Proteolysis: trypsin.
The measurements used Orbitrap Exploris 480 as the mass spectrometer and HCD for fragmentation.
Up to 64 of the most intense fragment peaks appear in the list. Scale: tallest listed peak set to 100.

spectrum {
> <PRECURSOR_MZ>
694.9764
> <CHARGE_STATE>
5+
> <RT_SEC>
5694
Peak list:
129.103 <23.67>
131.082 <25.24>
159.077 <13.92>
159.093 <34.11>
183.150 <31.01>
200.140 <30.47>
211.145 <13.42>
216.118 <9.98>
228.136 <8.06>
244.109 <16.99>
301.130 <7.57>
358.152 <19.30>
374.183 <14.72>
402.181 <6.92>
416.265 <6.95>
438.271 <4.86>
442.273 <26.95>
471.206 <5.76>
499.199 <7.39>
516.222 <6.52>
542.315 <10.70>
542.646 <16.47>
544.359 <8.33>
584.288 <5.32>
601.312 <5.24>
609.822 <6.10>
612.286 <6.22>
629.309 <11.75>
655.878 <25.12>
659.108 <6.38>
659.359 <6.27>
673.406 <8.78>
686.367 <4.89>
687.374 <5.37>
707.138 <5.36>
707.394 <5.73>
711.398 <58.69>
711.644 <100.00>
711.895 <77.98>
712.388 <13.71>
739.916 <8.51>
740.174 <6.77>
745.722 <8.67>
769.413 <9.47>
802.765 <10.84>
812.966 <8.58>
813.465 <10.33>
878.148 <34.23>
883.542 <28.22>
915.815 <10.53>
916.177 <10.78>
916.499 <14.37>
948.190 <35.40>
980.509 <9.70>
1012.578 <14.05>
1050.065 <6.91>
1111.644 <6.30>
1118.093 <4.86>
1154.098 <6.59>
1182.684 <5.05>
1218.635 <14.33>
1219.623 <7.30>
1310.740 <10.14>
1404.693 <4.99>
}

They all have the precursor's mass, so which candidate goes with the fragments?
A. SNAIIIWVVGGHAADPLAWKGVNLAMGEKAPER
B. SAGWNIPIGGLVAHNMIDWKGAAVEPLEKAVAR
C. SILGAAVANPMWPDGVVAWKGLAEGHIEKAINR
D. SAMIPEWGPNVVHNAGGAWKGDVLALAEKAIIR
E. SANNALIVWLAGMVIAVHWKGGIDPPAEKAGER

Answer: B
The matched b and y ions number 1 for A, 22 for B, 1 for C, 2 for D and 1 for E.

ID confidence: very high
Fragment annotation:
131.082: a_2
159.077: b_2
159.093: Imm-W
183.150: internal IP-CO
200.140: internal KA
211.145: internal IP
228.136: internal NI
244.109: internal GW
301.130: internal WN
358.152: internal GWN
374.183: a_4
402.181: b_4
416.265: y_4
438.271: internal NIPI
442.273: y_8 2+
499.199: b_5-NH3
516.222: b_5
542.315: y_15 3+
542.646: y_15 3+ iso1
544.359: y_5
601.312: a_6
612.286: b_6-NH3
629.309: b_6
655.878: y_13 2+
673.406: y_6
687.374: b_14 2+
711.398: y_14-NH3 2+
711.895: y_14-NH3 2+ iso1
745.722: y_20 3+
769.413: y_21 3+
812.966: y_15 2+
813.465: y_15 2+ iso1
878.148: y_25 3+
883.542: y_8
948.190: y_27 3+
1012.578: y_9
1111.644: y_10
1118.093: y_20 2+
1182.684: y_11
1310.740: y_13